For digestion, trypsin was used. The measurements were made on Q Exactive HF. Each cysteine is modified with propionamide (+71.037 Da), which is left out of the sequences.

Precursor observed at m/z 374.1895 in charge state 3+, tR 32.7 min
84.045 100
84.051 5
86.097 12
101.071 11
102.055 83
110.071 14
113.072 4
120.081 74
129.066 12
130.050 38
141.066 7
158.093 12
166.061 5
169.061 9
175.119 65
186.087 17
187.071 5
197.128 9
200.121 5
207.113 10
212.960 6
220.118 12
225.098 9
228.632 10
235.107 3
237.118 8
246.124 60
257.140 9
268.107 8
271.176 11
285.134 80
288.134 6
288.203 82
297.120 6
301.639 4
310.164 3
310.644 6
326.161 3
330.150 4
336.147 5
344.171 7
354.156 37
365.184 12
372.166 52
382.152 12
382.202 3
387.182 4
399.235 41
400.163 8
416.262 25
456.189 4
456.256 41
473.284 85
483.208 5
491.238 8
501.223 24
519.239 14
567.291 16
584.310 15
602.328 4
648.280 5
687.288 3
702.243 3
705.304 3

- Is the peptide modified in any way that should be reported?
  Modifications to report: none.

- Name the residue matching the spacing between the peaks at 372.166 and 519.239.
  For a gap of 147.073, the match is phenylalanine (F), with residue mass 147.068.

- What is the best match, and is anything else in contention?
  FHSFEGQLR
Confidence: secure

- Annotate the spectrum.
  {"imm E-H2O": 84.05, "imm L/I": 86.10, "imm Q": 101.07, "imm E": 102.06, "imm H": 110.07, "imm F": 120.08, "y1-NH3": 158.09, "internal EG-H2O": 169.06, "y1": 175.12, "internal GQ": 186.09, "internal EG": 187.07, "y3-NH3^2": 200.12, "internal SF-CO": 207.11, "internal HS": 225.10, "y4-NH3^2": 228.63, "internal SF": 235.11, "a2": 257.14, "y2-NH3": 271.18, "b2": 285.13, "y2": 288.20, "a3": 344.17, "b3-H2O": 354.16, "b3": 372.17, "y3-NH3": 399.24, "y3": 416.26, "y4-NH3": 456.26, "y4": 473.28, "a4": 491.24, "b4-H2O": 501.22, "b4": 519.24, "y5-H2O": 584.31, "y5": 602.33, "b5": 648.28, "b6-H2O": 687.29, "b6": 705.30}

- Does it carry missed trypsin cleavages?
  No, none.

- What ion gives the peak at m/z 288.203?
  That's y2 at m/z 288.203, in other words the last 2 residues (LR), charge 1+.

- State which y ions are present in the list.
  y1, y2, y3, y4 and y5.